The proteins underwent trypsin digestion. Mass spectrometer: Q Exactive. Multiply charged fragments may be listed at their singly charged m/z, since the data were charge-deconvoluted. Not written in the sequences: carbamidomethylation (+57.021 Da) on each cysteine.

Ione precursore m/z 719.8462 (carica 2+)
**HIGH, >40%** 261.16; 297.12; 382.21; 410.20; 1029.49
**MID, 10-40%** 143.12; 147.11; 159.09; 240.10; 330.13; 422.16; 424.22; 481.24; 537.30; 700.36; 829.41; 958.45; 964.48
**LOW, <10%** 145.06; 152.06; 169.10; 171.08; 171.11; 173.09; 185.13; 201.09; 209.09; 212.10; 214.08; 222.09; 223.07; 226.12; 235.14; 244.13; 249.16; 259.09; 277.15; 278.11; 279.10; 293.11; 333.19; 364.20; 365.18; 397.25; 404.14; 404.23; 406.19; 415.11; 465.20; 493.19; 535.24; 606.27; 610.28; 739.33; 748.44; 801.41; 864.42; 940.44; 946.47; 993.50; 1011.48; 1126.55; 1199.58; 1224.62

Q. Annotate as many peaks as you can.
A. y1 +K (147.11); y2 +N (261.16); y3 +Y (424.22); y4 +L (537.30); y5 +Y (700.36); y6 +E (829.41); y7 +E (958.45); y8 +A (1029.49); b2 +[Gln->pyro-Glu]-QQ (240.10); b3 +G (297.12); b4 +L (410.20); b5 +A (481.24); b6 +E (610.28); b7 +E (739.33); y2-17 (244.13); y7-18 (940.44); y8-18 (1011.48); b2-18 (222.09); b2-17 (223.07); a2 (212.10); a4 (382.21); internal GL-28 (143.12); internal GL (171.11); internal AE-28 (173.09); internal LA (185.13); internal AE (201.09); internal YL-28 (249.16); internal EE (259.09); internal YL (277.15); internal YN (278.11); internal EY (293.11); internal AEE (330.13); internal EEY-18 (404.14); internal EYL (406.19); internal EEY (422.16); internal AEEY (493.19); internal EEYL (535.24)

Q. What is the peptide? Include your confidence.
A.
1) [Gln->pyro-Glu]-QQGLAEEYLYNK | secure, 99%

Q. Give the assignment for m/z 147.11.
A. At m/z 147.11 the ion is y1, which denotes the last residue (K), charge 1+.

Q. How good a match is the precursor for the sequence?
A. The deviation from the calculated m/z of 719.8461 is +0.2 ppm.

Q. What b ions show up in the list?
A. b2, b3, b4, b5, b6 and b7.